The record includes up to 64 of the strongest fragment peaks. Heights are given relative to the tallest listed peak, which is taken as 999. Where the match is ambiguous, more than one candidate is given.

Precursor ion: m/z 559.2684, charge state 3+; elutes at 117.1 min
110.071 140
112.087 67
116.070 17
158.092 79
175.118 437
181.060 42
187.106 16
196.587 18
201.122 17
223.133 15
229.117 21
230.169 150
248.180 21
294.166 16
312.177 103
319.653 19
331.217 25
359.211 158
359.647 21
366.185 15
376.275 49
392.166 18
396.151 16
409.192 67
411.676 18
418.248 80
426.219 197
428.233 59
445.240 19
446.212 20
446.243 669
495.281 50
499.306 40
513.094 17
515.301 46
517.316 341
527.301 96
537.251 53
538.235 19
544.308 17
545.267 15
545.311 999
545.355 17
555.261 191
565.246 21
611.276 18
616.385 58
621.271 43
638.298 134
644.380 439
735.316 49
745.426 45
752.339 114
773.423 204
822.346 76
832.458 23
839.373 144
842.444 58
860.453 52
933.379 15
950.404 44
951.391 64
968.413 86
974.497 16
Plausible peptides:
1. [TMT6plex]-ESVVESNM[Oxidation]ENHR, 0.99
Monoisotopic mass: 1674.7834 Da
Cleavages seen: 11 of 11
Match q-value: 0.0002
Neutral mass: 1674.783 Da
Residues the ladder does not order: none
Assignments:
110.071 140 imm(H)
112.087 67 imm(R-NH3)
116.070 17 unassigned
158.092 79 y1-NH3
175.118 437 y1
181.060 42 unassigned
187.106 16 SV internal
196.587 18 unassigned
201.122 17 VE-CO internal
223.133 15 unassigned
229.117 21 VE internal
230.169 150 whole tag
248.180 21 unassigned
294.166 16 y2-H2O
312.177 103 y2
319.653 19 unassigned
331.217 25 a1
359.211 158 b1
359.647 21 unassigned
366.185 15 unassigned
376.275 49 unassigned
392.166 18 unassigned
396.151 16 unassigned
409.192 67 y3-NH3
411.676 18 unassigned
418.248 80 a2
426.219 197 y3
428.233 59 b2-H2O
445.240 19 unassigned
446.212 20 unassigned
446.243 669 b2
495.281 50 unassigned
499.306 40 unassigned
513.094 17 unassigned
515.301 46 unassigned
517.316 341 a3
527.301 96 b3-H2O
537.251 53 y4-H2O
538.235 19 y4-NH3
544.308 17 unassigned
545.267 15 unassigned
545.311 999 b3
545.355 17 unassigned
555.261 191 y4
565.246 21 unassigned
611.276 18 unassigned
616.385 58 a4
621.271 43 unassigned
638.298 134 y5-CH4SO
644.380 439 b4
735.316 49 unassigned
745.426 45 a5
752.339 114 y6-CH4SO
773.423 204 b5
822.346 76 unassigned
832.458 23 a6
839.373 144 y7-CH4SO
842.444 58 b6-H2O
860.453 52 b6
933.379 15 unassigned
950.404 44 unassigned
951.391 64 unassigned
968.413 86 y8-CH4SO
974.497 16 b7

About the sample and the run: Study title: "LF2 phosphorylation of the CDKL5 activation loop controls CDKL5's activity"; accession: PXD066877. The biological source of the sample is Chlamydomonas reinhardtii. The study asks how the kinase CDKL5 (LF5) is activated by LF2 and how its loss changes cilia in Chlamydomonas. Purified flagella from wild type and lf5 mutant cells, along with CDKL5 mutant and rescued strains, were compared by TMT-labelled proteomics and phosphoproteomics. Each run holds a TMT mix of several strains. Flagella proteins separated by SDS-PAGE, in-gel trypsin digestion, TMT 6-plex labelling, high-pH reversed-phase fractionation (8 fractions) or Fe-NTA phosphopeptide enrichment; nanoLC C18 on Q Exactive Plus or Orbitrap Fusion. The sample: method: TMT 6-plex, Q Exactive Plus. Proteolytic enzyme: trypsin. Acquired with HCD fragmentation.